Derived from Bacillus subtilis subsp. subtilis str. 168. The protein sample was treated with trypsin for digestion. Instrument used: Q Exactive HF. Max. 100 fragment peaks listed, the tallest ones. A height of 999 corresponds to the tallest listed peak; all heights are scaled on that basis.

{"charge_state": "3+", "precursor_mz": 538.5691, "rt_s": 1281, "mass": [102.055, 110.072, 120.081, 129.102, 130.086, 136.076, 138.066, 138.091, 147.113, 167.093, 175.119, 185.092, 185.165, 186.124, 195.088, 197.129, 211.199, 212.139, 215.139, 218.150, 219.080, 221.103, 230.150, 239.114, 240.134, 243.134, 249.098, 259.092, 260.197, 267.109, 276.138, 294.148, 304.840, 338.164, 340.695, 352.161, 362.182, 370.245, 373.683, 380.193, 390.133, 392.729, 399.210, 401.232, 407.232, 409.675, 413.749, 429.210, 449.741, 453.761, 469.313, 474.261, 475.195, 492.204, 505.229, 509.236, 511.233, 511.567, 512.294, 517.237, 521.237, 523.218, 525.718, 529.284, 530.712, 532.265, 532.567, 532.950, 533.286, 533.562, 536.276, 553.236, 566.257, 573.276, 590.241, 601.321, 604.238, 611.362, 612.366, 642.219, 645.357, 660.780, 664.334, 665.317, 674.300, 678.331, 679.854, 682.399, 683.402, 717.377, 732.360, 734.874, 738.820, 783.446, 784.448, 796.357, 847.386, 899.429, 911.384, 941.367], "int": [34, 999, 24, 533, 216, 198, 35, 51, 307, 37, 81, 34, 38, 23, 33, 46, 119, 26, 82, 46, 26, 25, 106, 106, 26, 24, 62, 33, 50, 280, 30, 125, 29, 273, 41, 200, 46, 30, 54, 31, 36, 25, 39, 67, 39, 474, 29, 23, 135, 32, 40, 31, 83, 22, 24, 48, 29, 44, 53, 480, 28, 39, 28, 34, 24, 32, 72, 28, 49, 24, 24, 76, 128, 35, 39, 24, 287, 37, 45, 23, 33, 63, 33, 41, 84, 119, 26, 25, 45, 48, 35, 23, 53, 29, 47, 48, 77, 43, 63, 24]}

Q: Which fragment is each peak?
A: y1 +K at 147.11, y2 +M[+15.9949] at 294.15, y3 +I at 407.23, y4 +E at 536.28, y5 +E at 665.32, y6 +M at 796.36, y7 +D at 911.38, y9++ +GH at 553.24, y11++ +IE at 674.30, y12++ +E at 738.82, b2 +HE at 267.11, b3 +I at 380.19, b4 +E at 509.24, b5 +G at 566.26, b6++ +H at 352.16, b7++ +D at 409.68, b8++ +M at 475.20, b10++ +EE at 604.24, b11++ +I at 660.78, y1-H2O at 129.10, y1-NH3 at 130.09, y2-CH4SO at 230.15, y2-H2O at 276.14, y5-CH4SO at 601.32, y6-CH4SO at 732.36, y7-CH4SO at 847.39, y9-CH4SO++ at 521.24, b2-H2O at 249.10, b3-H2O at 362.18, b9-H2O++ at 530.71, a2 at 239.11, precursor-CH4SO+++ at 517.24, precursor-H2O+++ at 532.57, GH-CO internal at 167.09, GH internal at 195.09, EI-CO internal at 215.14, EI internal at 243.13, EE internal at 259.09, MEE internal at 390.13, imm. E at 102.06, imm. H at 110.07

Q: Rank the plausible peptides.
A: HEIEGHDMEEIM[+15.9949]K (confidence 0.99)